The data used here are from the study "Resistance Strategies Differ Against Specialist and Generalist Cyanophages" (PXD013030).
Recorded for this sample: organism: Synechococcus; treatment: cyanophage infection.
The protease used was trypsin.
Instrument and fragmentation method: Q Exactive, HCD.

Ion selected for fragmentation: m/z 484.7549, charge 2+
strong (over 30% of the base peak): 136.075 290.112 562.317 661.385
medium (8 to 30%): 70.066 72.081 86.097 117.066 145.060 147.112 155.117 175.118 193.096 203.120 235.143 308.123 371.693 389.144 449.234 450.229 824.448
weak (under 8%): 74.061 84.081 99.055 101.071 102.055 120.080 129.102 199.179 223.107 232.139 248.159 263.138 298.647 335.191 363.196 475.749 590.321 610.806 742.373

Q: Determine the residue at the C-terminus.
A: Lysine, symbol K.

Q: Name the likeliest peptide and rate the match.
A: GSYVLNSTK, 99%

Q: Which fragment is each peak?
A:
| m/z | ion |
|---|---|
| 72.081 | immonium V |
| 74.061 | immonium T |
| 84.081 | immonium K-NH3 |
| 86.097 | immonium L/I |
| 117.066 | a2+ |
| 129.102 | y1-H2O+ |
| 136.075 | immonium Y |
| 145.060 | b2+ |
| 147.112 | y1+ |
| 235.143 | int(YV-CO) |
| 248.159 | y2+ |
| 263.138 | int(YV) |
| 290.112 | b3-H2O+ |
| 308.123 | b3+ |
| 335.191 | y3+ |
| 449.234 | y4+ |
| 475.749 | p-H2O++ |
| 562.317 | y5+ |
| 661.385 | y6+ |
| 824.448 | y7+ |

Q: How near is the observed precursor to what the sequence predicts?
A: The error is -2.3 ppm, given a calculated m/z of 484.7560.

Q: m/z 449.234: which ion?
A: The peak at m/z 449.234 comes from y4+, that is, the last 4 residues (NSTK), charge 1+.

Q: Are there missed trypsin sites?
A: No missed cleavages.

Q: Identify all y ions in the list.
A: y1, y2, y3, y4, y5, y6 and y7.